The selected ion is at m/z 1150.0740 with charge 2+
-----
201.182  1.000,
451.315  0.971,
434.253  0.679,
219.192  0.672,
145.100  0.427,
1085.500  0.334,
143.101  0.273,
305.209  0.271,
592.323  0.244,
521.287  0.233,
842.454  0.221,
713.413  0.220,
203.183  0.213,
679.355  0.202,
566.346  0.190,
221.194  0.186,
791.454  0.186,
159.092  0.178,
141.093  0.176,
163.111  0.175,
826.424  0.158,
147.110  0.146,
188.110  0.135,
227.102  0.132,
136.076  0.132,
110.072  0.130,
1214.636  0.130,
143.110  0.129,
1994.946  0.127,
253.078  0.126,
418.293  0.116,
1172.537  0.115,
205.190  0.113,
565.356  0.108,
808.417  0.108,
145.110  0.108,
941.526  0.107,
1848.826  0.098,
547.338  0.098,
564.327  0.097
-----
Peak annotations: 159.092 (W immonium), 434.253 (b1+), 451.315 (y1+), 521.287 (b2+), 564.327 (a3+), 566.346 (y2+), 592.323 (b3+), 679.355 (b4+), 713.413 (y3+), 808.417 (b5-H2O+), 826.424 (b5+), 842.454 (y4+), 941.526 (y5+), 1085.500 (b8+), 1172.537 (b9+), 1214.636 (y7+), 1848.826 (b14+)
Leading candidate: [iTRAQ8plex]-ESASFSGDSWVEFDK[iTRAQ8plex]
Confidence: 0.99
Next best: none close
Calculated monoisotopic mass: 2298.1266 Da
Error: +3.0 ppm
Share of listed intensity explained: 45%
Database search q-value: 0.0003
Protein: Putative basement membrane-specific heparan sulfate proteoglycan core protein isoform X11 (C7M84_005268, A0A3R7SUV3)
Location: 2218-2232
Measured neutral mass: 2298.133 Da

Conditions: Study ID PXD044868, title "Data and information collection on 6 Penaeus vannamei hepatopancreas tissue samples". Sample origin: Penaeus vannamei. Recorded for this sample: material: hepatopancreas; treatment: white spot syndrome virus infection; time: 12 h post infection. The digestion used trypsin. The mass spectrometer used for acquisition was Q Exactive HF.